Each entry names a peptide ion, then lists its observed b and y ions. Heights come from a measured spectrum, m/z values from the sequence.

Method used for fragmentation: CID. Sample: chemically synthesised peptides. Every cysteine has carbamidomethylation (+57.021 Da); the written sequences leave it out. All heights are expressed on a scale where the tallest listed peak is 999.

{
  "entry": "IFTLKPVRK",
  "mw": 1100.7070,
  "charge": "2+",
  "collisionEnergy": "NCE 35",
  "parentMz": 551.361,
  "moz": [499.335,421.285,627.430,494.819,478.308,841.562,362.207,740.514,261.160,314.219,475.292,603.386,799.508,955.609,250.171,303.214,402.282],
  "intensity": [999,679,430,390,360,290,270,200,150,60,60,50,40,30,10,10,10],
  "ion": ["y4+","y7++","y5+","y8++","b8++","y7+","b3+","y6+","b2+","y5++","b4+","b5+","b7+","b8+","y4++","y2+","y3+"]
}

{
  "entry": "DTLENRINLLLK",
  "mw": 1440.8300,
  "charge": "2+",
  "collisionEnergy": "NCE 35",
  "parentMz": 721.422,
  "moz": [663.909,1182.648,1295.732,1069.564,535.285,492.322,713.492,956.480,260.197,373.281,591.828,600.408,842.437,983.636,486.365,729.353,478.743,613.385,1112.679,556.843,648.370,869.593,1225.763,459.209],
  "intensity": [999,629,490,330,270,250,190,180,140,100,90,80,80,80,60,60,40,40,40,30,30,30,20,10],
  "ion": ["y11++","b10+","b11+","b9+","b9++","y8++","y6+","b8+","y2+","y3+","b10++","y5+","b7+","y8+","y4+","b6+","b8++","y10++","y9+","y9++","b11++","y7+","y10+","b4+"]
}

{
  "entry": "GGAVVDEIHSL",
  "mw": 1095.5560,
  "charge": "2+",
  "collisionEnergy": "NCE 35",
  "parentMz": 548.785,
  "moz": [812.415,713.346,285.156,356.193,384.224,483.238,741.378,499.251,469.277,598.320,456.245,628.294,491.764,520.275,186.087,878.437,911.483,357.177,965.469,219.134,406.711,439.722],
  "intensity": [999,769,340,330,290,240,210,190,180,120,110,110,100,100,90,90,90,60,50,40,20,20],
  "ion": ["y7+","y6+","b4+","y3+","b5+","b10++","b8+","b6+","y4+","y5+","y8++","b7+","y9++","y10++","b3+","b9+","y8+","y6++","b10+","y2+","y7++","b9++"]
}

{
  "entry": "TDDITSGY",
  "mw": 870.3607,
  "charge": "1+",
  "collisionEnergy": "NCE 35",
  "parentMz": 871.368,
  "moz": [690.294,427.182,633.273,546.241,332.109,445.193,655.293,540.266,326.135],
  "intensity": [999,939,835,805,328,328,179,134,60],
  "ion": ["b7+","y4+","b6+","b5+","b3+","b4+","y6+","y5+","y3+"]
}